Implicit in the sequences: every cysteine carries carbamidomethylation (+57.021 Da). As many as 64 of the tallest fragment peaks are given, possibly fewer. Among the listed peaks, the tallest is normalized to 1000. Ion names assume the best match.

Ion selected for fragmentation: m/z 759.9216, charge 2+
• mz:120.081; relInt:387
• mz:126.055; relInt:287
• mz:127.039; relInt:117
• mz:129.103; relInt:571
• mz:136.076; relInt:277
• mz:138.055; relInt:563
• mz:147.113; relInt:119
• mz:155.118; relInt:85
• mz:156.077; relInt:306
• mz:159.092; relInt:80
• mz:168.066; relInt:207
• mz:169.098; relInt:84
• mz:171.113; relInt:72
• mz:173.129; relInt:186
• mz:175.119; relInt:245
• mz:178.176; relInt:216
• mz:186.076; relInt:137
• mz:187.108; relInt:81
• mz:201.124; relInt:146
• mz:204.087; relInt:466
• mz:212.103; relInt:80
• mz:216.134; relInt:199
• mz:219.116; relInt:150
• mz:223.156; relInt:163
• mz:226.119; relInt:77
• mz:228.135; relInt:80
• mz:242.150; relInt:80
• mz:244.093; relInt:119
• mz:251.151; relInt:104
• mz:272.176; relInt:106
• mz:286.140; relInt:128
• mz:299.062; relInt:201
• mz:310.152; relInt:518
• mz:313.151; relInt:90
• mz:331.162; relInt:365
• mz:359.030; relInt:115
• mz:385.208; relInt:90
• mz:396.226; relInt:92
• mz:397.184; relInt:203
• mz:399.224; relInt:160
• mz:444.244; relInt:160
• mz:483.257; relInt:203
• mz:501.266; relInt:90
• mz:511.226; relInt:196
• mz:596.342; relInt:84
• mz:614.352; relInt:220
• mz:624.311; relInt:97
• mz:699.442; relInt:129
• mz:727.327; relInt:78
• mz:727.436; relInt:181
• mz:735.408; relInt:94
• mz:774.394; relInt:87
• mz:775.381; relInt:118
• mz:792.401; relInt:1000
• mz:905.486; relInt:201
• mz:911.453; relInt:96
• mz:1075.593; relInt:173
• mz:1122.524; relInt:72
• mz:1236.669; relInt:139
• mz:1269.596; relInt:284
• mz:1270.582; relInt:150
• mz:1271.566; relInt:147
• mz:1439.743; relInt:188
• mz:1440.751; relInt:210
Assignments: 156.077 [y1 +H] | 310.152 [y3 +PG] | 397.184 [y4 +S] | 511.226 [y5 +N] | 624.311 [y6 +I] | 792.401 [y8 +PA] | 905.486 [y9 +I] | 1075.593 [y11 +GL] | 216.134 [b2 +SK] | 331.162 [b3 +D] | 444.244 [b4 +I] | 501.266 [b5 +G] | 614.352 [b6 +L] | 727.436 [b7 +I] | 774.394 [y8-H2O] | 775.381 [y8-NH3] | 313.151 [b3-H2O] | 483.257 [b5-H2O] | 596.342 [b6-H2O] | 699.442 [a7] | 286.140 [DIG internal] | 396.226 [PAIN internal] | 399.224 [DIGL internal]
Best hit: SKDIGLIPAINSPGH - confident
PTMs: none
Formula: C67H111N19O21
Theoretical neutral mass: 1517.8202 Da
Matched intensity: 41%
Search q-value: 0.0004
Observed mass: 1517.829 Da
Peptide ends: one end was not made by the enzyme
Residues whose order the peaks leave open: S1-K2, P8-A9, P13-G14

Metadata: Digestion enzyme: trypsin. The instrument was Orbitrap Fusion Lumos, and the fragmentation method was HCD.